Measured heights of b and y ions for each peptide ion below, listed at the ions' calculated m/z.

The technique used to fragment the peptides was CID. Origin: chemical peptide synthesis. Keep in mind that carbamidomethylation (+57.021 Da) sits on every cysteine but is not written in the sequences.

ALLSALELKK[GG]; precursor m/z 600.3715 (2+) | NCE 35
```
185.128 (0.110) b2,
261.156 (0.400) y1,
298.213 (0.180) b3,
385.245 (0.130) b4,
389.251 (0.460) y2,
408.253 (0.010) y6 2+,
451.769 (0.050) y7 2+,
456.282 (0.330) b5,
470.297 (0.020) b9 2+,
502.335 (0.690) y3,
508.311 (0.840) y8 2+,
564.853 (0.040) y9 2+,
569.366 (0.320) b6,
631.377 (0.970) y4,
698.408 (0.340) b7,
744.461 (1.000) y5,
811.492 (0.350) b8,
815.499 (0.490) y6,
902.531 (0.860) y7,
939.587 (0.220) b9,
1015.615 (0.230) y8
```

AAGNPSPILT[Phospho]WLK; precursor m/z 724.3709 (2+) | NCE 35
```
260.197 (0.050) y2,
314.146 (0.340) b4,
411.199 (0.030) b5,
427.233 (0.070) y6 2+,
446.276 (0.090) y3,
475.759 (0.040) y7 2+,
498.231 (0.090) b6,
519.275 (0.160) y8 2+,
567.802 (0.550) y9 2+,
595.283 (0.060) b7,
624.823 (0.100) y10 2+,
627.290 (0.180) y4,
653.334 (0.210) y11 2+,
688.852 (0.080) y12 2+,
708.367 (0.100) b8,
740.374 (0.080) y5,
821.452 (0.100) b9,
853.458 (0.060) y6,
950.511 (0.470) y7,
1002.466 (0.020) b10,
1037.543 (0.230) y8,
1134.596 (1.000) y9,
1188.545 (0.060) b11,
1248.639 (0.020) y10,
1301.629 (0.040) b12,
1305.660 (0.020) y11
```

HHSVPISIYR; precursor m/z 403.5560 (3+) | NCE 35
```
175.119 (0.020) y1,
231.116 (0.050) b4 2+,
269.653 (0.080) y4 2+,
275.125 (0.040) b2,
279.643 (0.200) b5 2+,
336.185 (0.220) b6 2+,
338.182 (0.070) y2,
374.721 (1.000) y6 2+,
379.701 (0.050) b7 2+,
436.243 (0.010) b8 2+,
451.266 (0.050) y3,
461.226 (0.500) b4,
538.298 (0.340) y4,
651.382 (0.030) y5,
671.362 (0.040) b6,
748.435 (0.060) y6
```

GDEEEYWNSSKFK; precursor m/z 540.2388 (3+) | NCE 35
```
173.056 (0.090) b2,
298.674 (0.020) y5 2+,
302.098 (0.050) b3,
355.695 (0.090) y6 2+,
431.141 (0.040) b4,
448.735 (0.240) y7 2+,
509.308 (0.050) y4,
530.267 (0.480) y8 2+,
560.183 (0.030) b5,
594.788 (0.860) y9 2+,
596.340 (0.050) y5,
659.309 (0.810) y10 2+,
710.383 (0.020) y6,
723.247 (0.080) b6,
723.830 (1.000) y11 2+,
736.802 (0.020) b12 2+,
781.344 (0.010) y12 2+
```